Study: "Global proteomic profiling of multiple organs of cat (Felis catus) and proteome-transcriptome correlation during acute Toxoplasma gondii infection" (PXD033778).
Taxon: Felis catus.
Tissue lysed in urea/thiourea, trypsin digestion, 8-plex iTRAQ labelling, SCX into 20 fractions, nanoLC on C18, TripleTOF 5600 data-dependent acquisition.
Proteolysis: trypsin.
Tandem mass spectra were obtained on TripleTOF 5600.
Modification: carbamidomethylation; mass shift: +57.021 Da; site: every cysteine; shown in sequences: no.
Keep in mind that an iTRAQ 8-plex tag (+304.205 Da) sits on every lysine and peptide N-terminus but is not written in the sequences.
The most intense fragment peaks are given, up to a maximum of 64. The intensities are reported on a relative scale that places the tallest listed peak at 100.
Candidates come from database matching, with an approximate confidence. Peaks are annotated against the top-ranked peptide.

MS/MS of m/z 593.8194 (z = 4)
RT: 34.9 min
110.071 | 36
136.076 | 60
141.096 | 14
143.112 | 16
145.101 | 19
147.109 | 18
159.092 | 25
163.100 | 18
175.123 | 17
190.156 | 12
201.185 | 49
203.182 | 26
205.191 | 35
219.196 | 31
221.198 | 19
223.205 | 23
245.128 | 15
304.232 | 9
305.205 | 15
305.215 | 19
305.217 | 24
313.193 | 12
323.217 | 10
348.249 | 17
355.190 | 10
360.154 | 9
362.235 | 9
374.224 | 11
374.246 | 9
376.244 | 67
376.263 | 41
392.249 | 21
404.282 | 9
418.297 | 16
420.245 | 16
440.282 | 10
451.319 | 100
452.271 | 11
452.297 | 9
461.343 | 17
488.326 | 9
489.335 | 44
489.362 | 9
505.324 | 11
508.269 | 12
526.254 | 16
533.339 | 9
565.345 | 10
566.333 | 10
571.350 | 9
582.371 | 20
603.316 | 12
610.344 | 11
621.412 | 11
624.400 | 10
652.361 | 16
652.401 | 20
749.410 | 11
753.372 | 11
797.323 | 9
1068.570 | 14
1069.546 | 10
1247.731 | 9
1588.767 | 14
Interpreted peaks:
mz,ion
451.319,y1
489.335,b2
652.401,b3
1068.570,b7
603.316,b8²⁺
753.372,b11²⁺
1588.767,b12-H2O
461.343,a2
624.400,a3
360.154,int PFD
110.071,imm(H)
136.076,imm(Y)
305.215,tag ion
Interpretation: AIYPFDGHNEGTLAMK
Est. probability: 90%
Calculated monoisotopic mass: 2371.2456 Da; Intensity explained: 30%; Cleavages seen: 6 of 15; Protein match: Formin-binding protein 1-like (FNBP1L, A0ABI7YD32); Residues: 545-560; Species: Felis catus; Order taken from the database: A1-I2, P4-G7, N9-G11, T12-M15